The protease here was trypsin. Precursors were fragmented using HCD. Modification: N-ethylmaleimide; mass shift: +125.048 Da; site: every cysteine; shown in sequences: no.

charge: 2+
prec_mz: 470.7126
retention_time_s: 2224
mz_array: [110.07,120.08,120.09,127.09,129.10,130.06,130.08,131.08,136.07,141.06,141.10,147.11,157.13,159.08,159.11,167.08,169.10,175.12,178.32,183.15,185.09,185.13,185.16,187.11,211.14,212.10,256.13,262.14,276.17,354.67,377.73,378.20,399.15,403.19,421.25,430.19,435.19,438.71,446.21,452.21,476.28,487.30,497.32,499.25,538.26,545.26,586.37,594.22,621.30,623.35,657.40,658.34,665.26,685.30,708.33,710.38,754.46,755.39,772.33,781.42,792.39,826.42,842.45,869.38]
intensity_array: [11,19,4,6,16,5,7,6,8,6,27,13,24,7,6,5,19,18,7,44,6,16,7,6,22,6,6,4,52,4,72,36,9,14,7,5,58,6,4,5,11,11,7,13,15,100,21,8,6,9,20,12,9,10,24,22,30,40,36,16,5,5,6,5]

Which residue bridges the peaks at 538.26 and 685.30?
The separation is 147.04, consistent with methionine (M) with oxidation at residue mass 147.04.

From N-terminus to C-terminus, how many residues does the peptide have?
The peptide is 8 residues long.

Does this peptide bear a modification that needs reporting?
Yes. Present: oxidation on M4.

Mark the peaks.
- Imm-F, 120.08
- a2, 141.10
- b2, 169.10
- y1, 175.12
- b3, 256.13
- y2, 276.17
- y7-CH4SO++, 403.19
- y7++, 435.19
- precursor-CH4SO++, 438.71
- y4, 538.26
- int. PSM(ox)FD, 594.22
- y5-CH4SO, 621.30
- b6, 665.26
- y5, 685.30
- y6-CH4SO, 708.33
- y6, 772.33
- y7, 869.38

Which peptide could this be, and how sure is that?
APSM(ox)FDTR, probability 0.99
Probably mixed in: GTASFTSIR [z=2] - b2 159.08, y4 476.28, y5 623.35, y6 710.38, y7 781.42